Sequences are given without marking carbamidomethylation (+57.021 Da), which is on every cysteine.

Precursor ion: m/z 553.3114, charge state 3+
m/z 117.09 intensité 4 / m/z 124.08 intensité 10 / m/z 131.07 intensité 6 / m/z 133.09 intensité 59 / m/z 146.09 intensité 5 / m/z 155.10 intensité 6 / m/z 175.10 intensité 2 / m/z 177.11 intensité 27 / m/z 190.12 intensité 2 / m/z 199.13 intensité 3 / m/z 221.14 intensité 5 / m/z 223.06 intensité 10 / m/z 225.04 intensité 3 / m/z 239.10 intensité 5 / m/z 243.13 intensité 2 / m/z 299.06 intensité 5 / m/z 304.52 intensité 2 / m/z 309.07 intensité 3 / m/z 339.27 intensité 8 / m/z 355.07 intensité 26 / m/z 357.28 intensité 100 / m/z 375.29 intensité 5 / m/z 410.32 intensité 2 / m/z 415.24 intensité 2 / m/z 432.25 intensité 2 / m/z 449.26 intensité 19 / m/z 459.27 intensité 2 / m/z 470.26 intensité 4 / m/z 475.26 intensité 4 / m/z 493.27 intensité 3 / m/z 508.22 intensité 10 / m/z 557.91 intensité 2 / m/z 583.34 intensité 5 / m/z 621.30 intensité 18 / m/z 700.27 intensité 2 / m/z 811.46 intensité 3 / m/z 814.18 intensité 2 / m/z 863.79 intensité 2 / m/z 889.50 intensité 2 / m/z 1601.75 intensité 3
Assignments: 415.24 = y7-H2O++ | 470.26 = b4 | 508.22 = y4 | 583.34 = b5 | 621.30 = y5 | 811.46 = b7
Potential peptides:
  QVLEILDLIINSCK (highly likely, 90%)
Chemical formula: C73H128N18O23S
Monoisotopic mass: 1656.9120 Da
Precursor mass error: +0.2 ppm
Intensity explained: 11%
Bonds covered: 5 of 13
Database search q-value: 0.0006

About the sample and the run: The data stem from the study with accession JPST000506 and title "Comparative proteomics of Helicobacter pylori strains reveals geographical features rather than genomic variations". The enzyme used for digestion was trypsin.